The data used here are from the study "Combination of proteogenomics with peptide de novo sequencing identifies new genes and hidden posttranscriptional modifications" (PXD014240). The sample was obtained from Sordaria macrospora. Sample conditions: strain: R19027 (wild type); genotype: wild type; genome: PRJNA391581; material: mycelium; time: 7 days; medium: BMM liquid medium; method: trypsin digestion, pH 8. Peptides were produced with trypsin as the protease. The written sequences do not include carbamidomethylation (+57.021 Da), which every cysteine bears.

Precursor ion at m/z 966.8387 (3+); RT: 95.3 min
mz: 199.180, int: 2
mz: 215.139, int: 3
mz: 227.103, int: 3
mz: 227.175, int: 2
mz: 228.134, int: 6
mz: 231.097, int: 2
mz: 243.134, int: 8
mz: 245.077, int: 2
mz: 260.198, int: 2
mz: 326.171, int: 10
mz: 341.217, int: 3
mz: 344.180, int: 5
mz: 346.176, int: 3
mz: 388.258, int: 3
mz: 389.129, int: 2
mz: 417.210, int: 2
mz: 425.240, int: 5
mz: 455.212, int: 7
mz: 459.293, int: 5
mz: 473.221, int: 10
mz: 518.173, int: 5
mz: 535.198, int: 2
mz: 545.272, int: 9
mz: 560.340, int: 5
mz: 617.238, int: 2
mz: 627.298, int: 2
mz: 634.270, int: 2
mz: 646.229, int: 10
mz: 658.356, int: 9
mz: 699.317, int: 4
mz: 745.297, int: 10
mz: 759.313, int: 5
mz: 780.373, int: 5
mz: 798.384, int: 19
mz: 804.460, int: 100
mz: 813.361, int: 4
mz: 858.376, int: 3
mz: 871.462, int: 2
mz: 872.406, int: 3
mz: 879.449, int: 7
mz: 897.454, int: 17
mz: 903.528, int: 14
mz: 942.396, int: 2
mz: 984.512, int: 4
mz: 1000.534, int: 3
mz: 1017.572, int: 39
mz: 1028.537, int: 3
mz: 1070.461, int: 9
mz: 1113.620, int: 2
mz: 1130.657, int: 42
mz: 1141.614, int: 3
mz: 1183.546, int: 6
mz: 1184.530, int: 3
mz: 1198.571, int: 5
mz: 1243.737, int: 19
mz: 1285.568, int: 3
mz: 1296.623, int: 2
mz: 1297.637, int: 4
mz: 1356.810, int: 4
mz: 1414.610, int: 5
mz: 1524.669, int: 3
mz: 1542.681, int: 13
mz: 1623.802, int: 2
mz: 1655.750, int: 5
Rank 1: LETEPEVVSDADEQLIINVPFTAQIK
How sure: 0.99
PTMs: none
Calculated mass: 2897.4910 Da
Precursor mass error: +1.1 ppm
Share of listed intensity explained: 82%
Bonds covered: 18 of 25
Measured neutral mass: 2897.494 Da
Peak annotations: int(LI-CO) (199.180); a2 (215.139); int(EP) (227.103); int(LI) (227.175); int(IN) (228.134); int(ET) (231.097); b2 (243.134); int(DE) (245.077); y2 (260.198); b3-H2O (326.171); int(IIN) (341.217); b3 (344.180); int(PFT) (346.176); y3 (388.258); int(SDAD) (389.129); int(PFTA) (417.210); int(PEVV) (425.240); b4-H2O (455.212); y4 (459.293); b4 (473.221); int(PFTAQ) (545.272); y5 (560.340); int(PEVVSD) (627.298); int(PFTAQI) (658.356); b6 (699.317); b7-H2O (780.373); b7 (798.384); y7 (804.460); b8-H2O (879.449); b8 (897.454); y8 (903.528); y9-NH3 (1000.534); y9 (1017.572); y10-NH3 (1113.620); y10 (1130.657); y11 (1243.737); b12 (1285.568); y12 (1356.810); b13 (1414.610); b14-H2O (1524.669); b14 (1542.681); b15 (1655.750)